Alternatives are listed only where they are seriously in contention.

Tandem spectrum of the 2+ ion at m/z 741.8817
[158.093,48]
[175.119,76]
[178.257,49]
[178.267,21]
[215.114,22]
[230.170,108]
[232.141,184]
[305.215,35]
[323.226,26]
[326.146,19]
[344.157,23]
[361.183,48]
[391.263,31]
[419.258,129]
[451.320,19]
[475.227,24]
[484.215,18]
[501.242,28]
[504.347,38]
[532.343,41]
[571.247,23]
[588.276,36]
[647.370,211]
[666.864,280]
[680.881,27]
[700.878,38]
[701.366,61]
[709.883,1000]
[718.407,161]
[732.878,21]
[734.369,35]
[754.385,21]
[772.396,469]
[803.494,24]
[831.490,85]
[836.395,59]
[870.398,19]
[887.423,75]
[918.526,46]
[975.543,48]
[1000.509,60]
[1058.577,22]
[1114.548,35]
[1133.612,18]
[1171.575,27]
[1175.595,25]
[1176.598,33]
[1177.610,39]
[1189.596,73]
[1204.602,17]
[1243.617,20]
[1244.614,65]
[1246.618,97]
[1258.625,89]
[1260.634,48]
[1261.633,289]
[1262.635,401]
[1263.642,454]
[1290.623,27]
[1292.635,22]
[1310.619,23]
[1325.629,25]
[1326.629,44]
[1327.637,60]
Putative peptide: (+304.21)-NIDALSGM(+15.99)EGR 99%
Precursor mass error: +1.3 ppm; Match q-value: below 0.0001; Taxon: Mus musculus; Precursor neutral mass: 1481.749 Da
Explained peaks: 175.119 [y1], 232.141 [y2], 361.183 [y3], 836.395 [y8], 419.258 [b1], 532.343 [b2], 647.370 [b3], 718.407 [b4], 831.490 [b5], 918.526 [b6], 975.543 [b7], 158.093 [y1-NH3], 215.114 [y2-NH3], 344.157 [y3-NH3], 501.242 [y5-CH4SO], 588.276 [y6-CH4SO], 772.396 [y8-CH4SO], 887.423 [y9-CH4SO], 1000.509 [y10-CH4SO], 1058.577 [b8-CH4SO], 1290.623 [b10-H2O], 391.263 [a1], 504.347 [a2], 803.494 [a5], 709.883 [p-CH4SO^2], 732.878 [p-H2O^2], 305.215 [tag ion]

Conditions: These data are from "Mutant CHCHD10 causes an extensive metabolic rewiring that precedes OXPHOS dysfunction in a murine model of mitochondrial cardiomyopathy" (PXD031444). Taxonomy: Mus musculus. Protein cleavage by trypsin. Setup: Orbitrap Fusion Lumos, HCD.